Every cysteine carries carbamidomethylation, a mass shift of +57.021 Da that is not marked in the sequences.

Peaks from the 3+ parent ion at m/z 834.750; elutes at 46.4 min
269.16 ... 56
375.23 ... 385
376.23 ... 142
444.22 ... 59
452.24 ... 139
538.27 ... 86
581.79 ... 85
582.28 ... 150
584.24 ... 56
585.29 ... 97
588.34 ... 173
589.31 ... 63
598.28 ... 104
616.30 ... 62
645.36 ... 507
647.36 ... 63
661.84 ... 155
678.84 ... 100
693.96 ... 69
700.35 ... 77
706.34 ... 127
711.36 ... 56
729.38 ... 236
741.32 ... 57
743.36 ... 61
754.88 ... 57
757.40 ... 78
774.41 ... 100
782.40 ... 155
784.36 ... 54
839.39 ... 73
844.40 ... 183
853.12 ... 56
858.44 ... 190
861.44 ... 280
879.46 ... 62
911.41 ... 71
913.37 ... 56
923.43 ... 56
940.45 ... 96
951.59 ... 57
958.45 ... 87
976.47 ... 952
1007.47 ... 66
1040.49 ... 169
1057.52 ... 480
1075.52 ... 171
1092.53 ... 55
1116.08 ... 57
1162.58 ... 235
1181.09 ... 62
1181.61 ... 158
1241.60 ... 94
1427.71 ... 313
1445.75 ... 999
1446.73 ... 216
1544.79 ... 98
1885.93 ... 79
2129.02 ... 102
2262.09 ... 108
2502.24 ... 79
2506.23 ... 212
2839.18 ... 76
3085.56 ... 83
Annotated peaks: 375.23 [y3 +SLR], 588.34 [y5 +NV], 645.36 [y6 +G], 774.41 [y7 +E], 861.44 [y8 +S], 976.47 [y9 +D], 538.27 [y10^2 +V], 1162.58 [y11 +S], 581.79 [y11^2], 1544.79 [y15], 616.30 [b7], 729.38 [b8 +L], 844.40 [b9 +D], 958.45 [b10 +N], 1057.52 [b11 +V], 1241.60 [b13 +PS], 1427.71 [b15 +VS], 598.28 [b7-H2O], 711.36 [b8-H2O], 940.45 [b10-H2O], 1040.49 [b11-NH3], 2502.24 [prec], 585.29 [internal PSVSVD]
Sequence: GGTVSDVLDNVPSVSVDSEGNVSLR
Probability correct: 99%
Modifications: none; Theoretical neutral mass: 2501.2245 Da; Bond coverage: 14 of 24; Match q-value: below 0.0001; Residues the ladder does not order: G1-V7, P12-S13, N21-V22, S23-R25

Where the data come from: organism=Flavobacterium johnsoniae. enzyme=trypsin. Analysis was carried out on timsTOF Pro.